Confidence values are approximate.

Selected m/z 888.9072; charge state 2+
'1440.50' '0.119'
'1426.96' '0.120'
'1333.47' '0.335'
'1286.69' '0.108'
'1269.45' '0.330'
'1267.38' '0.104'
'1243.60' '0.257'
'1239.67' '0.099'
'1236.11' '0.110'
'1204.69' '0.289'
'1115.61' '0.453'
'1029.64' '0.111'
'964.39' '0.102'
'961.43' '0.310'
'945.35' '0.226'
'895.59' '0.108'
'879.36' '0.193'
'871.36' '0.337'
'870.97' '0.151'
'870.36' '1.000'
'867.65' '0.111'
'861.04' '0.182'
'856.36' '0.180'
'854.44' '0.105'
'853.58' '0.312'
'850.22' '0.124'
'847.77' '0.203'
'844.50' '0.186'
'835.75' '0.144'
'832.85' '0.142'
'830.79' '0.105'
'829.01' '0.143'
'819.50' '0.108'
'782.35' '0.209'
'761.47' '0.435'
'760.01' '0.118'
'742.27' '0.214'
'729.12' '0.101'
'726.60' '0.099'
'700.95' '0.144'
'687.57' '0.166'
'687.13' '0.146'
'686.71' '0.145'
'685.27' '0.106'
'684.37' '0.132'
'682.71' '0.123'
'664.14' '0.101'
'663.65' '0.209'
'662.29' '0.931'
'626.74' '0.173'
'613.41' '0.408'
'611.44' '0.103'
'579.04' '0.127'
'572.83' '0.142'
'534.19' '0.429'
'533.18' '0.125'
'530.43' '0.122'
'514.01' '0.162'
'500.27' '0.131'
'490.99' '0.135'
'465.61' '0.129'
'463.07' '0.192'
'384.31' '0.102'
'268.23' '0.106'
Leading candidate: AITASEGDAEAVQAC[+57.0215]QR, probability 99%
Modified residues: carbamidomethylation on C15; Calculated monoisotopic mass: 1775.8108 Da; Precursor error: -6.2 ppm; Bonds covered: 9 of 16; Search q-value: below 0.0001; Taxon: Prymnesium parvum; Stretches of unproven order: I2-S5, G7-A9, C15-R17
Ions assigned: 268.23 b3-H2O | 463.07 y3 | 534.19 y4 | 662.29 y5 | 761.47 y6 | 853.58 y16++ | 945.35 b10 | 961.43 y8 | 1115.61 b12 | 1204.69 y11 | 1243.60 b13 | 1333.47 y12

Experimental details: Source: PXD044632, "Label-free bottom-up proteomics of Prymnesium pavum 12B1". The origin of the sample is Prymnesium parvum. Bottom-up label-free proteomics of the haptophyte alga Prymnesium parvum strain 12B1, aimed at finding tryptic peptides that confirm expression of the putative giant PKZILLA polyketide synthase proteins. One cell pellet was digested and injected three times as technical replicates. Sample details: strain: 12B1; material: lyophilized cell pellet; extract: tryptic peptides (urea/SDS lysate). The proteins underwent trypsin digestion. Instrument used: Orbitrap Fusion. Fragmentation used: CID. Fragments were measured at unit resolution, so match them within 0.5 m/z.